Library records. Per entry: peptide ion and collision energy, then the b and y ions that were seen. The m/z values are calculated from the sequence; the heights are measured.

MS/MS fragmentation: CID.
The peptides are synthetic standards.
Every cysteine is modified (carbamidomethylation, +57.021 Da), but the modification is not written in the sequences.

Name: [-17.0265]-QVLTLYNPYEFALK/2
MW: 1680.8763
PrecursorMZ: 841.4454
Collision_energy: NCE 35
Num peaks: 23
324.192 2 b3
331.234 2 y3
425.239 15 b4
478.302 6 y4
491.256 1 y8^2
538.324 36 b5
572.787 2 y9^2
607.345 3 y5
629.329 2 y10^2
679.853 20 y11^2
701.387 45 b6
736.395 9 y12^2
770.408 3 y6
815.430 8 b7
867.461 44 y7
981.504 100 y8
1075.546 3 b9
1144.567 78 y9
1204.589 3 b10
1257.651 16 y10
1351.657 3 b11
1422.694 3 b12
1535.778 4 b13

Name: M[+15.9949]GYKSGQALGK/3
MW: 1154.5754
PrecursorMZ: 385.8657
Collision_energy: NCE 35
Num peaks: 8
204.134 57 y2
317.218 57 y3
330.687 29 y7^2
368.127 14 b3
394.735 29 y8^2
476.731 71 b9^2
504.777 100 y10^2
505.242 86 b10^2

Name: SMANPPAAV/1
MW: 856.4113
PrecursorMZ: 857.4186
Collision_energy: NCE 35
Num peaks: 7
357.213 4 y4
454.266 100 y5
501.213 2 b5
568.309 20 y6
639.346 10 y7
669.302 14 b7
740.340 56 b8

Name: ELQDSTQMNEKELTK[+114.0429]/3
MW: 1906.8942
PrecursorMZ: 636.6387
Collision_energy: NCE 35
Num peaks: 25
243.134 4 b2
261.156 15 y1
362.203 16 y2
366.716 3 y5^2
371.193 2 b3
431.237 4 y6^2
475.287 4 y3
488.259 15 y7^2
553.779 26 y8^2
573.251 5 b5
604.330 10 y4
617.808 15 y9^2
652.793 1 b11^2
668.332 47 y10^2
674.299 2 b6
711.848 54 y11^2
717.314 4 b12^2
732.425 2 y5
769.362 100 y12^2
824.380 23 b14^2
833.391 34 y13^2
861.468 2 y6
889.933 9 y14^2
975.511 1 y7
1176.484 1 b10

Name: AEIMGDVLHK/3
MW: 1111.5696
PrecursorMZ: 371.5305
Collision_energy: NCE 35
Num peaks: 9
201.087 14 b2
248.666 3 y4^2
314.171 1 b3
334.690 3 y6^2
397.256 1 y3
400.210 8 y7^2
456.752 100 y8^2
521.273 5 y9^2
668.373 6 y6

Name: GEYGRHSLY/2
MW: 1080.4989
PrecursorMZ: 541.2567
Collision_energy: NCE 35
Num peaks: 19
182.081 6 y1
187.071 3 b2
295.165 9 y2
350.135 5 b3
366.693 3 y6^2
382.197 2 y3
394.178 36 b7^2
407.156 4 b4
448.225 76 y7^2
450.720 100 b8^2
512.746 21 y8^2
519.256 8 y4
563.257 8 b5
675.357 3 y5
700.316 17 b6
732.379 20 y6
787.348 18 b7
895.442 14 y7
900.432 6 b8

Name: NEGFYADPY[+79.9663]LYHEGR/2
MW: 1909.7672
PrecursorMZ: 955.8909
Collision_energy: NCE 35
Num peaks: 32
301.114 2 b3
361.183 2 y3
448.183 6 b4
498.242 7 y4
557.740 6 y8^2
611.246 4 b5
615.253 4 y9^2
650.772 2 y10^2
661.305 7 y5
682.283 5 b6
732.303 6 y11^2
774.389 8 y6
797.310 24 b7
805.837 7 y12^2
834.348 17 y13^2
840.324 2 b13^2
868.835 3 b14^2
894.363 3 b8
898.869 6 y14^2
1017.419 4 y7
1114.472 100 y8
1137.392 3 b9
1229.499 26 y9
1250.477 2 b10
1300.536 20 y10
1413.540 3 b11
1463.599 11 y11
1550.599 2 b12
1610.667 1 y12
1667.689 1 y13
1679.641 2 b13
1736.663 1 b14

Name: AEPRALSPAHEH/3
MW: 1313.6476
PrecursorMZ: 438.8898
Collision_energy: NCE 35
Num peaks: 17
156.077 2 y1
201.087 13 b2
295.638 16 y5^2
319.685 3 b6^2
339.154 4 y6^2
363.201 4 b7^2
411.727 4 b8^2
422.178 4 y3
493.215 2 y4
525.278 4 b5
557.791 100 y10^2
580.296 3 b11^2
590.268 10 y5
622.313 1 y11^2
638.362 2 b6
677.300 2 y6
725.394 5 b7

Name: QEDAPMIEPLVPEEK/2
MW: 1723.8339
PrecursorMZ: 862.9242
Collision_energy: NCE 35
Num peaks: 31
258.108 4 b2
276.155 5 y2
373.135 3 b3
405.198 2 y3
444.173 10 b4
470.753 1 y8^2
502.251 100 y4
541.225 1 b5
601.319 5 y5
641.342 24 y11^2
672.266 3 b6
676.860 2 y12^2
714.403 4 y6
734.374 5 y13^2
785.350 12 b7
798.895 5 y14^2
811.456 55 y7
914.392 14 b8
940.499 41 y8
1011.445 1 b9
1053.583 14 y9
1124.529 4 b10
1184.623 3 y10
1223.598 70 b11
1281.676 59 y11
1320.650 2 b12
1352.713 5 y12
1449.693 4 b13
1467.740 5 y13
1578.736 4 b14
1596.783 2 y14

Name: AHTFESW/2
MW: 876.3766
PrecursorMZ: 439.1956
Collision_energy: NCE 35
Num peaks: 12
205.097 61 y1
209.103 4 b2
292.129 58 y2
293.635 7 b5^2
310.151 3 b3
403.677 3 y6^2
421.172 31 y3
457.219 4 b4
568.240 4 y4
586.262 69 b5
669.288 4 y5
673.294 100 b6